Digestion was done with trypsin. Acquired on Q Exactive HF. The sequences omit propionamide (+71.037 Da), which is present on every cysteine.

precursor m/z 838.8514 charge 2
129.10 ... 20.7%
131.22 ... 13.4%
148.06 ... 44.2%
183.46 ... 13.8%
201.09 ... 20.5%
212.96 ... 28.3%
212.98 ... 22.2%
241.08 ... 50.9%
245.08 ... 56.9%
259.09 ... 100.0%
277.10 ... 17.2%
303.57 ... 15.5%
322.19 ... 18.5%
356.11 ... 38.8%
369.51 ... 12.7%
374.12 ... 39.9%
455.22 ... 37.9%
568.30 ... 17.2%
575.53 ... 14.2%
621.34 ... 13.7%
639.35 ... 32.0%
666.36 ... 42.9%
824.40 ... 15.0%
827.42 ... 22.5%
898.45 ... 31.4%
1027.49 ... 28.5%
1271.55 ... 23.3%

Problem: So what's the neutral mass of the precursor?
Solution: 1675.688 Da, obtained as 2 × (m/z − 1.00728).

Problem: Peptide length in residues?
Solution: Residue count: 16.

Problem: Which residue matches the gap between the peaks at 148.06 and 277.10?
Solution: A difference of 129.04 is observed; it matches glutamate (E), residue mass 129.04.

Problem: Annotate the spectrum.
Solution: 148.06 is y(1) +E, 277.10 is y(2) +E, 455.22 is b(5), 639.35 is b(7) +AL, 827.42 is b(9) +GM, 898.45 is b(10) +A, 1027.49 is b(11) +E, 1271.55 is b(13) +ED, 259.09 is y(2)-H2O, 621.34 is b(7)-H2O, 201.09 is int AE, 245.08 is int ED, 356.11 is int EED-H2O, 374.12 is int EED

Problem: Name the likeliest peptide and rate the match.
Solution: APGTQALGMAEEDEEE (prob. 0.98)

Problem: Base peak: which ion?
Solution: The signal at m/z 259.09 corresponds to y(2)-H2O, namely the last 2 residues (EE), charge 1+ after loss of water.